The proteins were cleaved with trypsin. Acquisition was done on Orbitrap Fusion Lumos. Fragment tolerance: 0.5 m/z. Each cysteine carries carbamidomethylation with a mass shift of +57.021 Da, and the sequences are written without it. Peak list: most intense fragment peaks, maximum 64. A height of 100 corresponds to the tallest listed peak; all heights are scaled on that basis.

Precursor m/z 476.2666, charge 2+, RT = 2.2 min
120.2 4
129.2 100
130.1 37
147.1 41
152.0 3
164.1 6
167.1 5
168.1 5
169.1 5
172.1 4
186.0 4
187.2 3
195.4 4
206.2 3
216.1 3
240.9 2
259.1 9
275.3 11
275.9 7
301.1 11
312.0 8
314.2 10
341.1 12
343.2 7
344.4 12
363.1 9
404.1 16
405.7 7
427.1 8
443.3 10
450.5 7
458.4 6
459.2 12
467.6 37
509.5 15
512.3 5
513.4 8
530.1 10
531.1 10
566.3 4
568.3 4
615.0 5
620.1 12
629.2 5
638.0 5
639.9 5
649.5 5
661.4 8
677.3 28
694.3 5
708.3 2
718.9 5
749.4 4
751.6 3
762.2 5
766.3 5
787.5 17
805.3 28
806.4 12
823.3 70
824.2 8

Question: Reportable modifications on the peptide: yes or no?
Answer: None to report.

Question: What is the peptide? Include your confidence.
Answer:
1. KGQESFKK | 99%

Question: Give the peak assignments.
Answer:
- 129.2: y1-H2O
- 823.3: y7
- 147.1: y1
- 467.6: p-H2O 2+
- 677.3: b6
- 805.3: b7
- 787.5: b7-H2O
- 509.5: y4
- 806.4: b7 M+1
- 275.3: y2
- 443.3: b4
- 314.2: b3
- 530.1: b5
- 824.2: y7 M+1
- 513.4: b5-NH3
- 168.1: b2-H2O
- 766.3: y6
- 512.3: b5-H2O
- 749.4: y6-NH3
- 186.0: b2
- 120.2: imm(F)